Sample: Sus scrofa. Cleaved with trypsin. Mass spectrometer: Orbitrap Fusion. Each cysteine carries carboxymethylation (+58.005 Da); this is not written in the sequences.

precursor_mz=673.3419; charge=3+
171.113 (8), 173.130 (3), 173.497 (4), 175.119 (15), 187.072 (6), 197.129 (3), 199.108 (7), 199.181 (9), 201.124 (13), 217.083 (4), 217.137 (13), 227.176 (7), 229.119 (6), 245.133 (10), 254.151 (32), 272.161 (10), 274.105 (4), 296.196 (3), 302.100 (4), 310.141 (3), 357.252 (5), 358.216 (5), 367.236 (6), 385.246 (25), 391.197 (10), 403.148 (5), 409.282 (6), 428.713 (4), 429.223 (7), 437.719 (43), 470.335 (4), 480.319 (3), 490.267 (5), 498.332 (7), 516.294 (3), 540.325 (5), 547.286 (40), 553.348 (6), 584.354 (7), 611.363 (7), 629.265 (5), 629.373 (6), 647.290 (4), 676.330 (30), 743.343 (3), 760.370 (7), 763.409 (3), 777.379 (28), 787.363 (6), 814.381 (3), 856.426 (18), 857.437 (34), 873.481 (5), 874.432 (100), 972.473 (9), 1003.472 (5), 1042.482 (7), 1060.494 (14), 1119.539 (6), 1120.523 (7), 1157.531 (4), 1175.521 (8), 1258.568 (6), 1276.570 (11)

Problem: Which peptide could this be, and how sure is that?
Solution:
1. ASILIMLTDGEPTEGVTDR | confident, 99%

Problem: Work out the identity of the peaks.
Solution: y_1+ 175.119; y_3+ 391.197; y_4+ 490.267; y_5+ 547.286; y_6+ 676.330; y_7+ 777.379; y_8+ 874.432; y_8++ 437.719; y_9+ 1003.472; y_10+ 1060.494; y_11+ 1175.521; y_12+ 1276.570; b_3+ 272.161; b_4+ 385.246; b_5+ 498.332; b_6+ 629.373; y_8-H2O+ 856.426; y_8-H2O++ 428.713; y_10-H2O+ 1042.482; y_12-H2O+ 1258.568; b_3-H2O+ 254.151; b_4-H2O+ 367.236; b_5-H2O+ 480.319; b_6-H2O+ 611.363; a_4+ 357.252; a_5+ 470.335; internal PT-CO 171.113; internal SI-CO 173.130; internal GE 187.072; internal PT 199.108; internal IL-CO 199.181; internal SI 201.124; internal TD 217.083; internal IM-CO 217.137; internal IL 227.176; internal IM 245.133; internal TDG 274.105; internal DGE 302.100; internal LIM 358.216; internal TDGE 403.148